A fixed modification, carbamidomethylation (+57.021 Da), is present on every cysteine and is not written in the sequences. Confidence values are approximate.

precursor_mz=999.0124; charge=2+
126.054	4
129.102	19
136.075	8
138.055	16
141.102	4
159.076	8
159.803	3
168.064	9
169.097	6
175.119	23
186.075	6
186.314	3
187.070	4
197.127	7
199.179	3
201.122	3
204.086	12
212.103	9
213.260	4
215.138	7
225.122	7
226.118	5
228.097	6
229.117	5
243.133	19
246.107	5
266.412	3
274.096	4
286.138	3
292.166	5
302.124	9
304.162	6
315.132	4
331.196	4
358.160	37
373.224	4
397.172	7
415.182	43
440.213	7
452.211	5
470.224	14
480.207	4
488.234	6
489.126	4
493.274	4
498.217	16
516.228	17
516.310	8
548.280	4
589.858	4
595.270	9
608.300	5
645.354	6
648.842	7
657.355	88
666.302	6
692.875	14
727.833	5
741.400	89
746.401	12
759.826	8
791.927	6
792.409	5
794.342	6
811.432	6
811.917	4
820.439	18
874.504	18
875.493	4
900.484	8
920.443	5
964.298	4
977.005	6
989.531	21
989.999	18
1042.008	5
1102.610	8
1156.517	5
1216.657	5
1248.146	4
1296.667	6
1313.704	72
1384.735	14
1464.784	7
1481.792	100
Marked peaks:
175.12 y1
304.16 y2
516.31 y4
645.35 y5
746.40 y6
874.50 y7
989.53 y8
1102.61 y9
1216.66 y10
1313.70 y11
657.36 y11++
1384.74 y12
692.88 y12++
1481.79 y13
741.40 y13++
791.93 y14++
820.44 y15++
243.13 b2
358.16 b3
415.18 b4
516.23 b5
1296.67 y11-NH3
648.84 y11-NH3++
1464.78 y13-NH3
811.43 y15-H2O++
811.92 y15-NH3++
225.12 b2-H2O
397.17 b4-H2O
498.22 b5-H2O
595.27 b6-H2O
666.30 b7-H2O
215.14 a2
488.23 a5
990.00 precursor-H2O++
141.10 internal PA-CO
159.08 internal GT
169.10 internal PA
201.12 internal LD-CO
212.10 internal PN
229.12 internal LD
286.14 internal LDG
440.21 internal PNID
493.27 internal PAPNI
608.30 internal PAPNID
Peptide matches:
1) [Formyl]-TLDGTPAPNIDKTELVER (prob. 90%)
Modifications: formylation on the N-terminus
Calculated mass: 1996.0113 Da
Intensity explained: 76%
Cleavages seen: 15 of 17
Source protein: Aminopeptidase N (Anpep, P97449)
Organism: Mus musculus

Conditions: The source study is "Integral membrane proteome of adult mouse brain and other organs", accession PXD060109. Species sampled: Mus musculus. Sample details: genotype: wild type; material: spleen; extract: integral membrane fraction (carbonate-extracted); time: adult. For digestion, trypsin was used.